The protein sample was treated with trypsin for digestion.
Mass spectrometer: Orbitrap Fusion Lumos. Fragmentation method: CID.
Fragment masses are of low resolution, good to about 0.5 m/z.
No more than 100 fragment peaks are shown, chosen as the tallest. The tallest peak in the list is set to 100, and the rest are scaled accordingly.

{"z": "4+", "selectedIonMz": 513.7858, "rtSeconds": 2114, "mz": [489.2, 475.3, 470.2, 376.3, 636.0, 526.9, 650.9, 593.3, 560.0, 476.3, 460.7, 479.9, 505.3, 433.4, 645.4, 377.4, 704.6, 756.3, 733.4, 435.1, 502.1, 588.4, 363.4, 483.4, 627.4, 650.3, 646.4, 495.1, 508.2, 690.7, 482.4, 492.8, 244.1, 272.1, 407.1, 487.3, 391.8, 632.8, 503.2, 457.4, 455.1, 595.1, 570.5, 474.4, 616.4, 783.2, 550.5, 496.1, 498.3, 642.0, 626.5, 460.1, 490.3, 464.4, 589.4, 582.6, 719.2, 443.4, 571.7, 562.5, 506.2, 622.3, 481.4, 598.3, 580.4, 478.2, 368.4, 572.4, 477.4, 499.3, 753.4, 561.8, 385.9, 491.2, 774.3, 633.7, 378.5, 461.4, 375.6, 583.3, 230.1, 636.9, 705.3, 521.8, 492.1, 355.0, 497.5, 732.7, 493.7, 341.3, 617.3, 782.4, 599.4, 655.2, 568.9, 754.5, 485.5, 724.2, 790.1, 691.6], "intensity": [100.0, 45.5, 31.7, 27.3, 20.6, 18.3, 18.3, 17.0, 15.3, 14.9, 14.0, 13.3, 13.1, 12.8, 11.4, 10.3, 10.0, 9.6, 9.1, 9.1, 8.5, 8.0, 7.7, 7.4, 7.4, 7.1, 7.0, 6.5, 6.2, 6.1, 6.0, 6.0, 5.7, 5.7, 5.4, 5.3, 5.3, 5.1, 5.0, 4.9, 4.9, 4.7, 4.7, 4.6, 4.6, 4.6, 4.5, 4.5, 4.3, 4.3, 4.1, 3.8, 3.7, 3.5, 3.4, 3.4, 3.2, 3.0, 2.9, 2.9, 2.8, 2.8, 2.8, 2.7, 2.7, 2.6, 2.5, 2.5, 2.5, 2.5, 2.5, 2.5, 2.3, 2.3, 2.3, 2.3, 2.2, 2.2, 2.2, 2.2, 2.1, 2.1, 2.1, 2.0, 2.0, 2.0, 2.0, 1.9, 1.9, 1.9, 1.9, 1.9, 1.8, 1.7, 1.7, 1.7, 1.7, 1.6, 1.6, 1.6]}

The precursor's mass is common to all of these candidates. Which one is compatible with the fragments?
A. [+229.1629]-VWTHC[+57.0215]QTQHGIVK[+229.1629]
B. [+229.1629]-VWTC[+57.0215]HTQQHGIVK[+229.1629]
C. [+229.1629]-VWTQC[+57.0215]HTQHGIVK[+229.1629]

A; [+229.1629]-VWTHC[+57.0215]QTQHGIVK[+229.1629]. Totals of matched b and y ions: 24 for A, 20 for B and 19 for C.

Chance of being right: 99%
Explained peaks: 376.3 is y1, 475.3 is y2, 588.4 is y3, 645.4 is y4, 479.9 is y10^3, 616.4 is b3, 753.4 is b4, 636.0 is b8^2, 704.6 is b9^2, 470.2 is b9^3, 489.2 is b10^3, 526.9 is b11^3, 560.0 is b12^3, 476.3 is y2 M+1, 589.4 is y3 M+1, 617.3 is b3 M+1